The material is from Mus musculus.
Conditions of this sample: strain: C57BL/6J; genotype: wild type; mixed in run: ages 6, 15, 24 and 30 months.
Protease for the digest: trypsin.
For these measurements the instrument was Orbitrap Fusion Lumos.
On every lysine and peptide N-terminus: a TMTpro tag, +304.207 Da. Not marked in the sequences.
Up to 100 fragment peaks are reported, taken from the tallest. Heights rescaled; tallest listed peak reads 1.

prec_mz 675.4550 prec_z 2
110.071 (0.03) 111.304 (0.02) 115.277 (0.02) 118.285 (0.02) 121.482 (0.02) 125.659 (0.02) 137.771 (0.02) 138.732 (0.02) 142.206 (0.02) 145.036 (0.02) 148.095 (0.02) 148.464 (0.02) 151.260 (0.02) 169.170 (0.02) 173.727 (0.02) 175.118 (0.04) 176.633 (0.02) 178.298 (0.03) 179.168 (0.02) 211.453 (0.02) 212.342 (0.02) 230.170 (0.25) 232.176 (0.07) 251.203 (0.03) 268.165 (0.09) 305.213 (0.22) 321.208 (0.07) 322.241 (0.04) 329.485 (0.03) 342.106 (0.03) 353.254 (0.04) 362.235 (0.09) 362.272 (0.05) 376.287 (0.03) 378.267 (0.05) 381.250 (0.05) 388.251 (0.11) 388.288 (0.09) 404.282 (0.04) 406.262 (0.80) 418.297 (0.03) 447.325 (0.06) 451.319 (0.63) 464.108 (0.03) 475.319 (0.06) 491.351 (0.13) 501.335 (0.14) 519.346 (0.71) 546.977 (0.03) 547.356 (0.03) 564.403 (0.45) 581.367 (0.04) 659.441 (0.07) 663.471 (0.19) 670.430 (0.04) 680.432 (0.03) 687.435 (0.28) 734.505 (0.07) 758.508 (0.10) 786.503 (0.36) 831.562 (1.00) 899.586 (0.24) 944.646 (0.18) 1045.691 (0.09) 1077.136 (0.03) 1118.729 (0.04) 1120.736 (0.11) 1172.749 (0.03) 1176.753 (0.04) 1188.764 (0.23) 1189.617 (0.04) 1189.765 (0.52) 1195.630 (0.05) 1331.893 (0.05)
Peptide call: TLPAVLK
Probability correct: 99%
Chemical formula: C51[13C]14H114N10[15N]4O15 | Monoisotopic mass: 1348.8939 Da | Precursor error: +1.1 ppm | Explained intensity: 65% | Cleavages seen: 6 of 6 | Stretches of unproven order: none
Annotated peaks: 268.17 = int(PAV), 305.21 = whole tag, 378.27 = a1, 381.25 = int(LPAV), 406.26 = b1, 451.32 = y1, 491.35 = a2, 501.34 = b2-18, 519.35 = b2, 564.40 = y2, 659.44 = a4, 663.47 = y3, 687.44 = b4, 734.51 = y4, 758.51 = a5, 786.50 = b5, 831.56 = y5, 899.59 = b6, 944.65 = y6